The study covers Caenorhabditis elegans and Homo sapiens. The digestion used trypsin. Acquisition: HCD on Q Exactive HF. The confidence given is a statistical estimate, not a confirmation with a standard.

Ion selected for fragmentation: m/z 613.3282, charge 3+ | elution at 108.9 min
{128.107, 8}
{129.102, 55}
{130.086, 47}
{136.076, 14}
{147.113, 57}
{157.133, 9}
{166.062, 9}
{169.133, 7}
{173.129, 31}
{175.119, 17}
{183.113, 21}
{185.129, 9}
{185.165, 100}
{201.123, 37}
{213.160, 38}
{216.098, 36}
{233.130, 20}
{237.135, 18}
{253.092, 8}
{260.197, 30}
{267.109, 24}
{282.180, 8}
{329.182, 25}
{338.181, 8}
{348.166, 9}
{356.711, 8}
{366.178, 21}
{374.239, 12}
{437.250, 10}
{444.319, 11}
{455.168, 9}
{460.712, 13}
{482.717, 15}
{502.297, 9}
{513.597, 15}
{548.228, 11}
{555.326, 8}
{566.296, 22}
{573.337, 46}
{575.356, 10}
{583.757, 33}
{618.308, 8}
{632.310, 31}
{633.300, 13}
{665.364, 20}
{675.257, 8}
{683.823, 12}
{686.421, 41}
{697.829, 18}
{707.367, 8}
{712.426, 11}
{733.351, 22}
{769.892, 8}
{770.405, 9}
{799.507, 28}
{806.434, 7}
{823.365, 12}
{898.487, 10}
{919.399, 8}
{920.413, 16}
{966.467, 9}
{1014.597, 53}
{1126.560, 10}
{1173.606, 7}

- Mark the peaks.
  - 147.11: y1
- 260.20: y2
- 444.32: y4
- 575.36: y5
- 712.43: y6
- 356.71: y6++
- 898.49: y8
- 1173.61: y10
- 769.89: y13++
- 513.60: y13+++
- 201.12: b2
- 437.25: b4
- 566.30: b5
- 665.36: b6
- 1126.56: b10
- 632.31: b11++
- 697.83: b12++
- 733.35: b13++
- 129.10: y1-H2O
- 130.09: y1-NH3
- 183.11: b2-H2O
- 282.18: b3-H2O
- 173.13: a2
- 338.18: int TVH
- 348.17: int VHE-H2O
- 366.18: int VHE
- 455.17: int ADHM

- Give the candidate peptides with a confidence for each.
  VTVHEVFQADHMAILK
Certainty: 0.99
Likely interfering peptide: VISQLIAQNLK [z=2] - b2 213.16, y3 374.24, y4 502.30, y5 573.34, y6 686.42, y7 799.51, y9 1014.60